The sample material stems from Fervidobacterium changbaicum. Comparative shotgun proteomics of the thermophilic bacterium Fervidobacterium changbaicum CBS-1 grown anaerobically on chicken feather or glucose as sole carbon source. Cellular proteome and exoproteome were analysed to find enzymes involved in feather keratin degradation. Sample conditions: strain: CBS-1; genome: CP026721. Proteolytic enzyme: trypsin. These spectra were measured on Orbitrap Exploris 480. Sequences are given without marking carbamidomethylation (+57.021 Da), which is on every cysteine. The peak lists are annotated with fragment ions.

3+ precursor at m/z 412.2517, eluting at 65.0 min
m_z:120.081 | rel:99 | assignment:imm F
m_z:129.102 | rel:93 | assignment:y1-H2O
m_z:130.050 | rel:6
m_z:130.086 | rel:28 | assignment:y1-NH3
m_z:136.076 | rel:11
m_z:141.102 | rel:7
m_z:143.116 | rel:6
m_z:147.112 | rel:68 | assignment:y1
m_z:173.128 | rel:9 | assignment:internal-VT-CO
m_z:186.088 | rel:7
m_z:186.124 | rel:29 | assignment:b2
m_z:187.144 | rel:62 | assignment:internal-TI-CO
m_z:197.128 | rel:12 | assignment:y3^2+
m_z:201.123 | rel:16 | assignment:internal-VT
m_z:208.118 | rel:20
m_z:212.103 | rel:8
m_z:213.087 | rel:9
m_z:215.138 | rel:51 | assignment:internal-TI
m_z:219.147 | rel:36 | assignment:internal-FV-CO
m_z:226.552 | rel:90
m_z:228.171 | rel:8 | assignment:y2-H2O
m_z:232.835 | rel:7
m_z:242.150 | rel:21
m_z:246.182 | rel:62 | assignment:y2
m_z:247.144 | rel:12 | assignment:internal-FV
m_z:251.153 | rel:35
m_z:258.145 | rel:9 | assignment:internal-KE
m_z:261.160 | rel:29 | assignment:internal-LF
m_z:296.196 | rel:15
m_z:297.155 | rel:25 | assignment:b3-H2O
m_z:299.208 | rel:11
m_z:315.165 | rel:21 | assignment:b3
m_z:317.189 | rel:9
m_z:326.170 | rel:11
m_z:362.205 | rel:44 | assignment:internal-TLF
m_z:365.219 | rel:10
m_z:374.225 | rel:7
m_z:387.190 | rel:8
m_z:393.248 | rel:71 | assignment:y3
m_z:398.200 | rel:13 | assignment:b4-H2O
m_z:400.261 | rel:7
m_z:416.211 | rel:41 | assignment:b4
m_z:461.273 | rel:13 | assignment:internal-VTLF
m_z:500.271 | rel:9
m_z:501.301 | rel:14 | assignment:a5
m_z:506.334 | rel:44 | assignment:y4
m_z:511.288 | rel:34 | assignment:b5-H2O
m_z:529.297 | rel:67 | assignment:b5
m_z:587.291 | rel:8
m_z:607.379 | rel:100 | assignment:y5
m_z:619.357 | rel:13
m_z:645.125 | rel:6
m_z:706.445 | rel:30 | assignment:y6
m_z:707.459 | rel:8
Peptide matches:
#1 GKETIVTLFVK | almost certain
Matched intensity: 77%; Cleavages seen: 9 of 10; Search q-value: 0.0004; From protein: Uncharacterized protein (CBS1_04960, A0ABX5QRW9); Organism: Fervidobacterium changbaicum; Neutral mass: 1233.733 Da; Order not fixed by the main ion series: G1-K2